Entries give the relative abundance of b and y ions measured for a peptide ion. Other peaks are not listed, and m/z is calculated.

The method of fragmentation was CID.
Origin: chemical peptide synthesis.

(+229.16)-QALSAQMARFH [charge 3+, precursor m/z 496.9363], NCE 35
(156.077, 90) y_1,(265.645, 10) y_4 2+,(303.145, 30) y_2,(331.166, 80) y_5 2+,(358.229, 30) b_1,(395.195, 60) y_6 2+,(429.266, 140) b_2,(430.713, 50) y_7 2+
(459.246, 90) y_3,(474.229, 110) y_8 2+,(530.283, 370) y_4,(530.771, 120) y_9 2+,(542.350, 210) b_3,(566.290, 20) y_10 2+,(593.832, 170) b_9 2+,(629.382, 230) b_4
(661.324, 370) y_5,(667.366, 999) b_10 2+,(700.419, 140) b_5,(789.382, 140) y_6,(828.478, 140) b_6,(860.420, 20) y_7,(947.452, 10) y_8

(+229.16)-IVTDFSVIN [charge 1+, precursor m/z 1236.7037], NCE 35
(442.323, 40) b_2,(543.370, 30) b_3,(658.397, 320) b_4,(805.466, 170) b_5,(892.498, 250) b_6,(991.566, 519) b_7,(1104.650, 999) b_8

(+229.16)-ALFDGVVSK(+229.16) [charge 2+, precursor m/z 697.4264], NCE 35
(301.207, 160) b_1,(376.276, 90) y_1,(414.291, 190) b_2,(463.308, 260) y_2,(561.360, 160) b_3,(562.376, 280) y_3,(661.445, 50) y_4,(676.387, 999) b_4
(718.466, 939) y_5,(733.408, 90) b_5,(832.477, 220) b_6,(833.493, 250) y_6,(931.545, 150) b_7,(980.561, 240) y_7,(1018.577, 50) b_8,(1093.646, 150) y_8

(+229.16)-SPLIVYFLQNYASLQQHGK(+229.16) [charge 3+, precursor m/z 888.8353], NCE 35
(285.682, 30) y_3 2+,(317.202, 80) b_1,(376.276, 150) y_1,(413.740, 20) y_5 2+,(414.255, 40) b_2,(433.297, 589) y_2,(470.282, 60) y_6 2+,(513.798, 180) y_7 2+
(527.339, 190) b_3,(549.317, 110) y_8 2+,(570.356, 639) y_3,(630.849, 90) y_9 2+,(640.423, 559) b_4,(687.870, 150) y_10 2+,(698.415, 300) y_4,(739.492, 999) b_5
(751.899, 60) y_11 2+,(808.441, 260) y_12 2+,(826.473, 390) y_5,(902.555, 679) b_6,(939.557, 260) y_6,(963.507, 190) y_14 2+,(1013.041, 150) y_15 2+,(1026.589, 619) y_7
(1049.623, 569) b_7,(1069.583, 60) y_16 2+,(1097.626, 559) y_8,(1116.604, 270) b_17 2+,(1126.125, 20) y_17 2+,(1145.115, 210) b_18 2+,(1162.707, 440) b_8,(1174.652, 450) y_18 2+
(1260.690, 170) y_9,(1290.766, 240) b_9,(1374.733, 220) y_10,(1404.809, 120) b_10,(1502.791, 70) y_11,(1567.872, 80) b_11,(1615.875, 30) y_12,(1638.909, 100) b_12
(1725.941, 40) b_13,(1762.944, 20) y_13,(1839.025, 10) b_14,(1967.084, 20) b_15

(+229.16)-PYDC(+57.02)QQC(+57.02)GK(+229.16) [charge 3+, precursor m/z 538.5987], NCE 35
(297.168, 90) y_3 2+,(327.223, 10) b_1,(361.197, 50) y_4 2+,(376.276, 190) y_1,(425.226, 100) y_5 2+,(433.297, 939) y_2,(490.286, 280) b_2,(505.241, 110) y_6 2+
(562.755, 30) y_7 2+,(593.328, 999) y_3,(605.313, 330) b_3,(644.287, 20) y_8 2+,(721.386, 410) y_4,(765.344, 150) b_4,(849.445, 40) y_5,(893.402, 90) b_5
(1021.461, 20) b_6